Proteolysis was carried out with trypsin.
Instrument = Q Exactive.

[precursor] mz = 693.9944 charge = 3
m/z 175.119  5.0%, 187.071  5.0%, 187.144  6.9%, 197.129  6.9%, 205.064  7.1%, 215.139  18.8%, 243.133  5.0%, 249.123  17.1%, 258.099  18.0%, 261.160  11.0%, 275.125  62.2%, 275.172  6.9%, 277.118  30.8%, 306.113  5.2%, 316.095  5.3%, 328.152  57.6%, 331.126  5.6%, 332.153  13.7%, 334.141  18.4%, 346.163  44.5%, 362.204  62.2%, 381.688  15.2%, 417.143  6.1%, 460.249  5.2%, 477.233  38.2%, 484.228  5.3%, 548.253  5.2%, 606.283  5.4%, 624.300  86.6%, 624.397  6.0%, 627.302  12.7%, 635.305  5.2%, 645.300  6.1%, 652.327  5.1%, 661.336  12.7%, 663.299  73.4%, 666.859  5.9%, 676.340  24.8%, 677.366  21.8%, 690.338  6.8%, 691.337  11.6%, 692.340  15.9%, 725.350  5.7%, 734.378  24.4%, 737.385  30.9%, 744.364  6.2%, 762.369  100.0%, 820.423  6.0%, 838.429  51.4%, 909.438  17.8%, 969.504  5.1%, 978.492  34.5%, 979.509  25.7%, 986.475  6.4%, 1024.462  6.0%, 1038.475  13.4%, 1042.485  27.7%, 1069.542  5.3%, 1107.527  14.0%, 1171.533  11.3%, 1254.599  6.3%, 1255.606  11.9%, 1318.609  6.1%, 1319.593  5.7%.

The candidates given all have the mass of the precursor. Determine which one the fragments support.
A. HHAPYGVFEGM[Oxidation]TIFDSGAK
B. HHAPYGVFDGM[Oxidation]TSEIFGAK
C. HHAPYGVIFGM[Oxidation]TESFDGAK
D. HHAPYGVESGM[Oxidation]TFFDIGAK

A: HHAPYGVFEGM[Oxidation]TIFDSGAK.

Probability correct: 99%
Peak identities: 762.37 b7; 624.30 y6; 663.30 b6; 275.13 b2; 362.20 y4; 328.15 b3-H2O; 838.43 y8; 346.16 b3; 477.23 y5; 978.49 y10-CH4SO; 737.39 y7; 277.12 internal-FE; 1042.49 y10; 734.38 a7; 215.14 internal-TI; 334.14 internal-FEG; 909.44 b8; 249.12 internal-FE-CO; 381.69 b7++; 1107.53 y11-CH4SO; 332.15 b6++; 1038.48 b9; 1171.53 y11; 261.16 internal-IF; 205.06 internal-GM[Oxidation]; 187.14 internal-TI-CO; 197.13 internal-TI-H2O; 275.17 y3; 1254.60 y12-CH4SO; 744.36 b7-H2O; 1318.61 y12; 820.42 y8-H2O; 331.13 internal-DSGA; 606.28 b5; 484.23 y9-H2O++; 306.11 internal-GM[Oxidation]T; 548.25 b10++; 635.31 a6; 187.07 internal-EG